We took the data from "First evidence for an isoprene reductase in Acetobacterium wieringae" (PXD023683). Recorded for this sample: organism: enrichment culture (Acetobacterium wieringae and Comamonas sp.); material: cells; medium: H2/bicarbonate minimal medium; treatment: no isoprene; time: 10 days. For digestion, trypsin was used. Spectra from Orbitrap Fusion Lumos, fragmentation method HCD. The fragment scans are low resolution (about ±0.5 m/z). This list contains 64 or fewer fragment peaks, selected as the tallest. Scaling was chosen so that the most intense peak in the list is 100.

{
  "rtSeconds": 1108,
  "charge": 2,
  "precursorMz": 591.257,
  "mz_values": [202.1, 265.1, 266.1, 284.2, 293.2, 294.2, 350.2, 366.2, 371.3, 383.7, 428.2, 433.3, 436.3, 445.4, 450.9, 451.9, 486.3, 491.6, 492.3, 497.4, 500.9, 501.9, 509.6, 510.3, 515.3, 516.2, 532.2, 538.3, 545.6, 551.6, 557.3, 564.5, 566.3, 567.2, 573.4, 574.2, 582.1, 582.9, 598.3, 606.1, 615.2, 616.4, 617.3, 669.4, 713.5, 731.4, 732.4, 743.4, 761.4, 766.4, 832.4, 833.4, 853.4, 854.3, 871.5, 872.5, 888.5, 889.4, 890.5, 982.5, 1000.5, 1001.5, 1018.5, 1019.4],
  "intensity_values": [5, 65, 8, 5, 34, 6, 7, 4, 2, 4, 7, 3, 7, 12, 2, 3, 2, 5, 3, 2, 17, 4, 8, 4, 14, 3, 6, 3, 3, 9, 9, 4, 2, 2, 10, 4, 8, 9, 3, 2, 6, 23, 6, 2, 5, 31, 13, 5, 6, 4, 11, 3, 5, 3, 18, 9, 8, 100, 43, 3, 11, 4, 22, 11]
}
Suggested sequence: YEGTN[Deamidated]TSGSHK (very high, 99%)
Matched intensity: 72%
Cleavages seen: 9 of 10
Observed mass: 1180.499 Da
Order not shown by the fragments: H10-K11
Peaks accounted for:
- 889.4: y9
- 265.1: a2
- 890.5: y9 iso1
- 293.2: b2
- 731.4: y7
- 616.4: y6
- 1018.5: y10
- 871.5: y9-H2O
- 500.9: y10-H2O 2+
- 515.3: y5
- 732.4: y7 iso1
- 445.4: y9 2+
- 832.4: y8
- 1019.4: y10 iso1
- 1000.5: y10-H2O
- 350.2: b3
- 428.2: y4
- 617.3: y6 iso1
- 284.2: y2
- 366.2: y7 2+
- 598.3: y6-H2O
- 833.4: y8 iso1
- 516.2: y5 iso1
- 433.3: b4-H2O
- 538.3: a5
- 566.3: b5
- 497.4: y5-H2O
- 371.3: y3